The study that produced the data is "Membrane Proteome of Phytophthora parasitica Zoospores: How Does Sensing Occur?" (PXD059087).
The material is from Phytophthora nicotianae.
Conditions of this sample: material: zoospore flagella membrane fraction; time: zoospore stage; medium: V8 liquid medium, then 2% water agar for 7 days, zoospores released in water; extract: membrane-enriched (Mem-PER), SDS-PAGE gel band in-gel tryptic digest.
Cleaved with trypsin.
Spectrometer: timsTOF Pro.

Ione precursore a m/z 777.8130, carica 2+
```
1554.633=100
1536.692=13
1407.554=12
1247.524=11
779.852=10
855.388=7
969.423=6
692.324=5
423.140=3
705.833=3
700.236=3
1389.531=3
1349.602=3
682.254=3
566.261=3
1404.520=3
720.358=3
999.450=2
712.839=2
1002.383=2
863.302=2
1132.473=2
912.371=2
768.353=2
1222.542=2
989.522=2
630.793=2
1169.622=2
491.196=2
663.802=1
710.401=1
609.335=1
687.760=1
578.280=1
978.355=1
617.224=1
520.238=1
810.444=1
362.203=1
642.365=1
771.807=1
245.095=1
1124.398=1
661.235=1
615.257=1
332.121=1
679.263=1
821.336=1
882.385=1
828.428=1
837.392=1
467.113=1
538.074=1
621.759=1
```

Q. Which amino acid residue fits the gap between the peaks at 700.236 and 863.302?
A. The observed gap, 163.066, agrees with the residue mass of tyrosine (Y), 163.063.

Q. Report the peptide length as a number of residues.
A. The peptide is 12 residues long.

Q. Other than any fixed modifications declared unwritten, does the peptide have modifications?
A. Yes, namely carbamidomethylation on C2.

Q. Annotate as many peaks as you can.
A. 362.203 y3, 423.140 b3, 578.280 y5, 615.257 y10-H2O++, 692.324 y6, 700.236 b5, 855.388 y7, 863.302 b6, 969.423 y8, 1132.473 y9, 1247.524 y10, 1389.531 y11-H2O, 1407.554 y11

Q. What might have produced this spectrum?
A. FC(+57.02)DYNYNSENTK
Estimated probability: 99%
Other candidates: n/a

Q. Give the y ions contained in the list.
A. y3, y5, y6, y7, y8, y9, y10 and y11.

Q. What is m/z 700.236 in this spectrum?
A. m/z 700.236 is assigned as b5, that is, the first 5 residues (FCDYN), charge 1+.

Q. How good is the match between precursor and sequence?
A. The computed m/z is 777.8119; the error is therefore +1.4 ppm.

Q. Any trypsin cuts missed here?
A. No missed cleavages.